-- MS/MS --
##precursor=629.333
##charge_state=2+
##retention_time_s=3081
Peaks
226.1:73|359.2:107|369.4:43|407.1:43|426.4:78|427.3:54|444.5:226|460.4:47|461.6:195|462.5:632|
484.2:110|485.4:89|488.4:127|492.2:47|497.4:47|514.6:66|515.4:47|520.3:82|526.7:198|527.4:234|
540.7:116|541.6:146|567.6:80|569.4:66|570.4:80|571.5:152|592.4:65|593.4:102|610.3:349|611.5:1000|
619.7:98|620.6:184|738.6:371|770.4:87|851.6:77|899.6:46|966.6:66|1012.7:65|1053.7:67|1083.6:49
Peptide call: GFSDIIHELAR (0.99)
Modifications: none
Molecular formula: C56H88N16O17
Calculated monoisotopic mass: 1256.6513 Da
Protein: Ankyrin repeat domain-containing protein 55 (ANKRD55, Q3KP44)
Residues: 242-252
Organism: Homo sapiens
Precursor neutral mass: 1256.651 Da
Residues the ladder does not order: G1-F2, I6-H7
Assigned peaks:
mz,ion
738.6,y6
527.4,y9++
620.6,parent-H2O++
488.4,y4
484.2,y8++
359.2,y3
770.4,b7
520.3,b5
426.4,y7++
851.6,y7
1053.7,y9
966.6,y8
1012.7,b9
1083.6,b10
492.2,a5
899.6,b8
407.1,b4

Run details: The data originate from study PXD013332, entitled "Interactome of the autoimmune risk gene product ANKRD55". Source species: Homo sapiens. The study maps protein interaction partners of ANKRD55, the product of an autoimmune risk gene. FLAG-tagged ANKRD55 isoform 001 was overexpressed in HEK293 cells and immunoprecipitated from total protein extracts and sucrose-gradient-purified nuclear extracts. The immunoprecipitates were compared with mock immunoprecipitates from untransfected cells in three independent experiments, using spectral counting. Cleavage enzyme: trypsin. Peptide fragmentation: CID. The fragment scans are low resolution (about ±0.5 m/z).